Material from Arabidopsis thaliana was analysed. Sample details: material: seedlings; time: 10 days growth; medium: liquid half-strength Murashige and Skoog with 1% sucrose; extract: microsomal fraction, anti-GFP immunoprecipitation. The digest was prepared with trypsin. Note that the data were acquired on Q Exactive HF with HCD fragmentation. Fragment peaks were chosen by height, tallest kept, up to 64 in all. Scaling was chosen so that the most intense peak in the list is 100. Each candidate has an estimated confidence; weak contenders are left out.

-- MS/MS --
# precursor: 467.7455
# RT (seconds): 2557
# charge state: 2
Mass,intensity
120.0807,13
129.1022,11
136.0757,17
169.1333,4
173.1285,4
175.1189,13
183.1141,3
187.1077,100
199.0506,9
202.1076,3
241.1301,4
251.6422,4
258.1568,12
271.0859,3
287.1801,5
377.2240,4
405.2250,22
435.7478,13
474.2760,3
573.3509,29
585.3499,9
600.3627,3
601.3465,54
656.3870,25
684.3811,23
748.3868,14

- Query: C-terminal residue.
  Alanine [A].

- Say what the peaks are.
  120.0807 F immonium, 187.1077 y2, 241.1301 b2-NH3, 251.6422 b4^2, 258.1568 b2, 405.2250 b3, 435.7478 parent-CH4SO^2, 573.3509 a5, 601.3465 b5, 684.3811 b6-CH4SO, 748.3868 b6

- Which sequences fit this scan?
  1. TRFPVM[+15.9949]PA, very high

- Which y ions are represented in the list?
  y2.